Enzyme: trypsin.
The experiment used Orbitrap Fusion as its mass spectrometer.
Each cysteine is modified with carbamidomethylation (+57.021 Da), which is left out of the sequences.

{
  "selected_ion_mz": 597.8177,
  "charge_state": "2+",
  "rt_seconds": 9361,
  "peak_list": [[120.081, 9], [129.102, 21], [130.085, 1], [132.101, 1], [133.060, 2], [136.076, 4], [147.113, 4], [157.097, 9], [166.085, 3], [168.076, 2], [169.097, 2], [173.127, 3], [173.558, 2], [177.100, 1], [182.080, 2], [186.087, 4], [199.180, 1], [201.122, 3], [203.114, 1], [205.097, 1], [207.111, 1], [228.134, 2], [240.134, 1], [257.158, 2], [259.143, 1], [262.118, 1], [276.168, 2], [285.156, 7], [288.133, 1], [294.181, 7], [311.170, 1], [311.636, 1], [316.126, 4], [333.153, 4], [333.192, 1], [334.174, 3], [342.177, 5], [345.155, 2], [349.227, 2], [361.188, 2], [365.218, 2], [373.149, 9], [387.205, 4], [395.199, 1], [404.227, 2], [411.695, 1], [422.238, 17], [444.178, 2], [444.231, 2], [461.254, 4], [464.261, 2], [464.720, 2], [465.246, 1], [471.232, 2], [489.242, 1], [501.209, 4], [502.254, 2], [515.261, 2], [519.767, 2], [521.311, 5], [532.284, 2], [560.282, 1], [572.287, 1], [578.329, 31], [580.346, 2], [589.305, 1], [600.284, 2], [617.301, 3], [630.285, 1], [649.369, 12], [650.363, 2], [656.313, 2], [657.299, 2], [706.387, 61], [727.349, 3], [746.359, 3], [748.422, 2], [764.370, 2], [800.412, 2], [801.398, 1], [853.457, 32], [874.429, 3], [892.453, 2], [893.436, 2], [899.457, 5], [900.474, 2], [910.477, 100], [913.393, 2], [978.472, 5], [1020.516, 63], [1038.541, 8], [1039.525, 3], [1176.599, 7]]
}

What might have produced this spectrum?
GVQGFGAGVGAFK
Probability correct: 0.99

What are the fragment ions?
120.081 -> imm F; 129.102 -> a_2; 130.085 -> y_1-NH3; 147.113 -> y_1; 157.097 -> b_2; 177.100 -> internal GF-CO; 186.087 -> internal QG; 205.097 -> internal GF; 228.134 -> internal VQ; 257.158 -> a_3; 262.118 -> internal GFG; 276.168 -> y_2-H2O; 285.156 -> b_3; 294.181 -> y_2; 333.153 -> internal QGF; 342.177 -> b_4; 365.218 -> y_3; 404.227 -> y_4-H2O; 422.238 -> y_4; 461.254 -> a_5; 471.232 -> b_5-H2O; 489.242 -> b_5; 519.767 -> y_11^2; 521.311 -> y_5; 578.329 -> y_6; 589.305 -> precursor-NH3^2; 600.284 -> b_7-NH3; 617.301 -> b_7; 649.369 -> y_7; 656.313 -> b_8-H2O; 657.299 -> b_8-NH3; 706.387 -> y_8; 853.457 -> y_9; 910.477 -> y_10; 1038.541 -> y_11

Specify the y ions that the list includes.
y1, y2, y3, y4, y5, y6, y7, y8, y9, y10 and y11.

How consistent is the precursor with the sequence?
Referenced to the computed m/z of 597.8169, the error is +1.3 ppm.

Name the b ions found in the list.
b2, b3, b4, b5 and b7.